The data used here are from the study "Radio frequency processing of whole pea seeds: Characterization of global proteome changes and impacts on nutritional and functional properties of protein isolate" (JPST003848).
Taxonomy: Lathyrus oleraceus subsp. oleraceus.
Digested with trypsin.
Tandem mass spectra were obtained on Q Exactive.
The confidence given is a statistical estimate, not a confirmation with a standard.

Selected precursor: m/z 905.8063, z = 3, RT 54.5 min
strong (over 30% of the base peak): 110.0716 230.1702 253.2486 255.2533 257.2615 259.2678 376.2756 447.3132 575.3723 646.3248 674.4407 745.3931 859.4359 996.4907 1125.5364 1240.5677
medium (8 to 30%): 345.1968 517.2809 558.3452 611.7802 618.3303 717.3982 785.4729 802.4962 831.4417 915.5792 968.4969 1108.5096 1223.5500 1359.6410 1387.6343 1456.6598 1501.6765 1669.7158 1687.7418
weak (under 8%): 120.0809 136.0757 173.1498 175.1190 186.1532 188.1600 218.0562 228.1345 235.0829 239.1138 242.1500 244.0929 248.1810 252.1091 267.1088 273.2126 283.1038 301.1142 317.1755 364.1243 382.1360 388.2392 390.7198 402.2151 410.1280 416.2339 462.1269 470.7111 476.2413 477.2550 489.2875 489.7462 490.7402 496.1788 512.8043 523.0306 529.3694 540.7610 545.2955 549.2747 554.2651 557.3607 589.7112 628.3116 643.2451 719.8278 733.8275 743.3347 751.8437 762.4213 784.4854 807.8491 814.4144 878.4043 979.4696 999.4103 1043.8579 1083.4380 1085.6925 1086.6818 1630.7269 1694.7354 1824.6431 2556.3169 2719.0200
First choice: [TMT6plex]-DATEVNHEDFNEGIIQVQAK[TMT6plex]
Confidence: firm, 99%
Could also be: none
Modifications: a TMT 6/10/11-plex tag on the N-terminus and a TMT 6/10/11-plex tag on K20
Calculated monoisotopic mass: 2714.3917 Da
Mass error: +2.0 ppm
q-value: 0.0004
Annotation: y1 376.28 | y2 447.31 | y3 575.37 | y4 674.44 | y5 802.50 | y6 915.58 | y8 1085.69 | b1 345.20 | b2 416.23 | b3 517.28 | b4 646.32 | b5 745.39 | b6 859.44 | b7 996.49 | b8 1125.54 | b9 1240.57 | b10 1387.63 | b11 1501.68 | b12 1630.73 | b13 1687.74 | y3-H2O 557.36 | y3-NH3 558.35 | y5-NH3 785.47 | b4-H2O 628.31 | b7-NH3 979.47 | b7-H2O²⁺ 489.75 | b8-NH3 1108.51 | b8-H2O²⁺ 554.27 | b9-H2O²⁺ 611.78 | b13-H2O 1669.72 | a2 388.24 | a3 489.29 | a4 618.33 | a5 717.40 | a6 831.44 | a7 968.50 | a10 1359.64 | int QV 228.13 | int HE-CO 239.11 | int IQ 242.15 | int NE 244.09 | int NH 252.11 | int HE 267.11 | int NEG-H2O 283.10 | int NEG 301.11 | int HED-H2O 364.12 | int HED 382.14 | int NHED 496.18 | imm(H) 110.07 | imm(F) 120.08 | cleaved tag 230.17